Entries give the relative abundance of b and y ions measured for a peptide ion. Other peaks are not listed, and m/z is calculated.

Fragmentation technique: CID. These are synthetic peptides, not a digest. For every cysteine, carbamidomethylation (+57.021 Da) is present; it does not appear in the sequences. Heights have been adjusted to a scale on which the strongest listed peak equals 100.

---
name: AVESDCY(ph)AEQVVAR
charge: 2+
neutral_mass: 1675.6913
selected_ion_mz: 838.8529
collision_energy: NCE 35
mz: [246.156,300.155,345.224,387.187,444.293,502.214,508.234,572.352,588.249,645.763,662.245,689.279,701.394,753.800,772.431,803.334,905.275,976.312,1015.461,1105.354,1175.491,1233.413,1290.518,1332.481,1377.550,1431.550,1502.587,1506.593]
intensity: [24,8,62,7,50,11,2,45,11,9,7,44,40,100,57,19,18,17,37,31,47,34,35,64,53,43,17,3]
assignment: ["y2","b3","y3","b4","y4","b5","y8²⁺","y5","y9²⁺","y10²⁺","b6","y11²⁺","y6","y12²⁺","y7","y13²⁺","b7","b8","y8","b9","y9","b10","y10","b11","y11","b12","b13","y12"]

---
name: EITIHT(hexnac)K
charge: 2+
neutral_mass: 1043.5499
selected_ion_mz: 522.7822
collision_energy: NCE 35
mz: [243.134,344.182,401.719,451.240,457.266,458.261,588.299,594.325,701.383,802.430,898.452]
intensity: [22,7,12,29,7,19,44,33,19,100,8]
assignment: ["b2","b3","y5²⁺","y2","b4","y6²⁺","y3","b5","y4","y5","b6"]

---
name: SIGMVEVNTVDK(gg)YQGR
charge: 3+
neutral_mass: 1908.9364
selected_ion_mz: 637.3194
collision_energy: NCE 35
mz: [201.123,232.140,258.145,389.185,440.717,488.254,490.251,523.262,540.775,597.797,617.296,647.331,711.852,716.365,761.386,765.400,826.907,830.408,855.417,880.427]
intensity: [4,1,3,2,2,3,1,3,2,3,2,3,18,2,34,1,6,1,100,3]
assignment: ["b2","y2","b3","b4","y6²⁺","b5","y7²⁺","y4","y8²⁺","y9²⁺","b6","y10²⁺","y11²⁺","b7","y12²⁺","y5","y13²⁺","b8","y14²⁺","y6"]

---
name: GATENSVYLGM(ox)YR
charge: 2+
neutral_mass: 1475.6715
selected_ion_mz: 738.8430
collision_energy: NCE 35
mz: [338.182,359.156,473.199,485.218,542.239,560.231,624.290,655.323,659.299,674.814,710.332,818.387,822.363,917.455,935.447,992.468,1004.487,1118.530,1139.504,1247.573,1302.567]
intensity: [9,2,3,11,78,5,19,35,15,7,1,100,9,39,25,10,18,13,7,3,5]
assignment: ["y2","b4","b5","y3","y4","b6","y10²⁺","y5","b7","y11²⁺","y12²⁺","y6","b8","y7","b9","b10","y8","y9","b11","y10","b12"]

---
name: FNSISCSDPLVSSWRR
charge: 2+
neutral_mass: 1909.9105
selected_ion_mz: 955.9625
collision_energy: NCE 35
mz: [331.220,349.151,462.235,500.788,549.267,691.363,781.891,825.407,911.356,1000.569,1736.806]
intensity: [4,1,1,26,1,3,1,2,28,100,2]
assignment: ["y2","b3","b4","y8²⁺","b5","y5","y13²⁺","y14²⁺","b8","y8","b15"]

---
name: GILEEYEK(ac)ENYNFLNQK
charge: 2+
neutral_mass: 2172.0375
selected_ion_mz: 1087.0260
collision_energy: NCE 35
mz: [389.214,502.298,520.762,542.282,567.272,585.283,624.293,649.367,670.336,705.345,762.846,763.410,816.389,834.388,836.380,880.910,892.923,926.473,949.944,1001.973,1004.494,1013.973,1040.516,1058.515,1133.536,1169.559,1247.579,1339.664,1410.642,1468.707,1524.685,1631.770,1671.754,1760.813,1784.838,1889.855,1898.881]
intensity: [44,43,3,6,3,4,4,58,1,7,3,100,11,25,5,6,5,31,4,25,55,13,86,21,49,67,23,43,60,31,28,24,28,10,45,3,10]
assignment: ["y3","y4","y8²⁺","b5","b9²⁺","y9²⁺","b10²⁺","y5","y10²⁺","b6","b12²⁺","y6","y12²⁺","b7","b13²⁺","y13²⁺","b14²⁺","y7","b15²⁺","y15²⁺","b8","b16²⁺","y8","y16²⁺","b9","y9","b10","y10","b11","y11","b12","y12","b13","y13","b14","y14","b15"]

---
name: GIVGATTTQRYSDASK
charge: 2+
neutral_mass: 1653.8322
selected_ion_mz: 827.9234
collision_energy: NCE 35
mz: [234.145,270.181,305.182,327.203,398.240,420.209,499.287,507.241,600.335,618.323,629.307,664.826,670.304,675.836,693.336,701.383,711.355,742.871,754.871,799.413,954.464,985.543,1055.512,1148.606,1156.559,1235.638,1257.607,1328.644,1350.665,1385.666,1421.702,1508.734]
intensity: [2,2,28,2,3,4,1,7,2,3,10,19,11,11,38,2,5,34,10,5,12,17,26,13,30,14,30,6,100,10,26,12]
assignment: ["y2","b3","y3","b4","b5","y4","b6","y5","b7","b12²⁺","y11²⁺","y12²⁺","y6","b13²⁺","y13²⁺","b8","b14²⁺","y14²⁺","b15²⁺","y15²⁺","y8","b10","y9","b11","y10","b12","y11","y12","b13","y13","b14","b15"]

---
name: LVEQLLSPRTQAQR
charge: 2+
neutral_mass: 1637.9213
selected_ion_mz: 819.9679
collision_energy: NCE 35
mz: [303.178,342.202,374.215,428.741,470.261,472.257,502.273,528.799,569.335,583.345,585.341,603.321,633.364,649.370,696.429,713.892,732.912,759.422,763.426,783.461,856.475,880.514,943.507,1036.615,1056.591,1137.663,1169.675,1265.721,1336.758,1464.817]
intensity: [4,3,3,4,10,7,6,4,3,15,15,17,3,100,11,9,3,3,5,10,11,1,8,8,5,3,2,5,7,31]
assignment: ["y2","b3","y3","y7²⁺","b4","y8²⁺","y4","y9²⁺","b10²⁺","b5","y10²⁺","y5","b11²⁺","y11²⁺","b6","y12²⁺","b13²⁺","y6","y13²⁺","b7","y7","b8","y8","b9","y9","b10","y10","b11","b12","b13"]

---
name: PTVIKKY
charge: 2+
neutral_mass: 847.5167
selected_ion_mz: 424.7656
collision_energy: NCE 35
mz: [182.081,199.108,298.176,310.176,325.715,334.229,376.239,411.260,438.271,539.355,551.355,650.424,667.450,751.471]
intensity: [33,37,23,42,13,97,23,22,20,21,47,100,34,45]
assignment: ["y1","b2","b3","y2","y5²⁺","b6²⁺","y6²⁺","b4","y3","b5","y4","y5","b6","y6"]

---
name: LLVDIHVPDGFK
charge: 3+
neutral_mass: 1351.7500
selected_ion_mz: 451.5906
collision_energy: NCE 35
mz: [227.175,346.211,351.203,395.745,400.208,441.271,456.751,501.785,514.264,563.798,620.340,662.351]
intensity: [17,1,3,2,3,5,5,1,9,100,22,4]
assignment: ["b2","b6²⁺","y3","b7²⁺","y7²⁺","b4","y8²⁺","b9²⁺","y9²⁺","y10²⁺","y11²⁺","y6"]

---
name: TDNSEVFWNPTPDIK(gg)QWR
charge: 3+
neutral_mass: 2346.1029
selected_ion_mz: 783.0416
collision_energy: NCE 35
mz: [331.125,361.198,366.201,418.157,422.743,480.257,489.257,528.783,547.199,579.307,627.833,646.268,684.855,731.395,793.336,844.479,851.428,900.963,929.934,959.506,965.484,979.416,1009.000,1056.558,1066.021,1093.458,1123.535,1157.606,1190.511,1254.659,1291.559,1368.702]
intensity: [5,4,1,4,5,2,7,75,13,9,100,22,54,10,18,6,74,42,1,3,35,9,14,47,15,9,3,2,1,19,4,2]
assignment: ["b3","y2","y4²⁺","b4","y5²⁺","y6²⁺","y3","y7²⁺","b5","y8²⁺","y9²⁺","b6","y10²⁺","y4","b7","y5","y12²⁺","y13²⁺","b15²⁺","y6","y14²⁺","b8","y15²⁺","y7","y16²⁺","b9","y17²⁺","y8","b10","y9","b11","y10"]

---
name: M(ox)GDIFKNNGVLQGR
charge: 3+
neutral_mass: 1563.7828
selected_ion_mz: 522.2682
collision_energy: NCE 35
mz: [175.119,205.064,232.140,237.145,286.679,320.091,354.673,360.199,411.694,429.233,433.175,468.716,473.283,493.281,497.227,546.761,566.815,572.352,580.244,603.303,623.357,629.373,667.332,680.870,695.843,708.339,709.381,822.381,993.446,1092.514]
intensity: [2,4,4,6,2,7,4,16,1,2,8,8,100,6,25,39,21,9,12,9,8,7,3,10,3,4,11,2,6,2]
assignment: ["y1","b2","y2","y4²⁺","y5²⁺","b3","b6²⁺","y3","b7²⁺","y8²⁺","b4","b8²⁺","y4","y9²⁺","b9²⁺","b10²⁺","y10²⁺","y5","b5","b11²⁺","y11²⁺","y6","b12²⁺","y12²⁺","b13²⁺","b6","y13²⁺","b7","b9","b10"]

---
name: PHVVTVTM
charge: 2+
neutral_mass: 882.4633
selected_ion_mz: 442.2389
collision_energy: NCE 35
mz: [150.058,235.119,251.106,317.190,334.187,350.174,367.713,433.256,451.222,534.303,550.291,633.372,649.359,734.420]
intensity: [35,6,89,1,5,12,29,100,9,14,6,88,1,78]
assignment: ["y1","b2","y2","b6²⁺","b3","y3","b7²⁺","b4","y4","b5","y5","b6","y6","b7"]